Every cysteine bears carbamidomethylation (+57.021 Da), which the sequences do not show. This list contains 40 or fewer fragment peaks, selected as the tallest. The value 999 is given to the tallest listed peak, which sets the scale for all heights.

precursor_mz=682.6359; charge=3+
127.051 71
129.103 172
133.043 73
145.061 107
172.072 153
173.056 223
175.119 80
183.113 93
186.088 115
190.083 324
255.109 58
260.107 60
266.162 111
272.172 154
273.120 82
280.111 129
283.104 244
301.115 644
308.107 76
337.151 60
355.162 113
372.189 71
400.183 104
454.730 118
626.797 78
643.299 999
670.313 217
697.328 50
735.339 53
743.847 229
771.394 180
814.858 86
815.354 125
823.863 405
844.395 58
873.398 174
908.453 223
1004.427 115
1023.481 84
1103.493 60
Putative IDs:
1. N[+0.9840]GQVCFSTQDHKPCNPR (strong)
2. NGQ[+0.9840]VCFSTQDHKPCNPR (very weak)
Same sequence; the site is what is uncertain.
Chemical formula: C83H128N28O29S2
Calculated monoisotopic mass: 2044.8843 Da
Precursor mass error: +0.7 ppm
Explained intensity: 80%
From protein: Protein phosphatase 1B (PPM1B, O75688)
Protein positions: 159-175
Stretches of unproven order: N1-G2, T8-Q9, P13-N15
Assignments for the leading candidate: 133.04 (Imm-C(cam)), 145.06 (a2), 173.06 (b2), 175.12 (y1), 186.09 (GQ internal), 260.11 (VC internal), 266.16 (HK internal), 272.17 (y2), 273.12 (a3), 280.11 (CF-CO internal), 283.10 (b3-H2O), 301.12 (b3), 308.11 (CF internal), 372.19 (a4), 400.18 (b4), 454.73 (y7 2+), 626.80 (y10 2+), 643.30 (y5), 670.31 (y11 2+), 735.34 (y12-NH3 2+), 743.85 (y12 2+), 771.39 (y6), 814.86 (y13-H2O 2+), 815.35 (y13-NH3 2+), 823.86 (y13 2+), 873.40 (y14 2+), 908.45 (y7), 1023.48 (y8)

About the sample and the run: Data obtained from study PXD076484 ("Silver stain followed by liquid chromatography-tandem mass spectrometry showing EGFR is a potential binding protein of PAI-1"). Species of origin: Homo sapiens. The sample: strain: Panc-1; material: pancreatic ductal adenocarcinoma cells; treatment: pull-down with bait Flag-PAI-1; extract: anti-Flag immunoprecipitate. Cleaved with trypsin. Setup: Q Exactive Plus, HCD.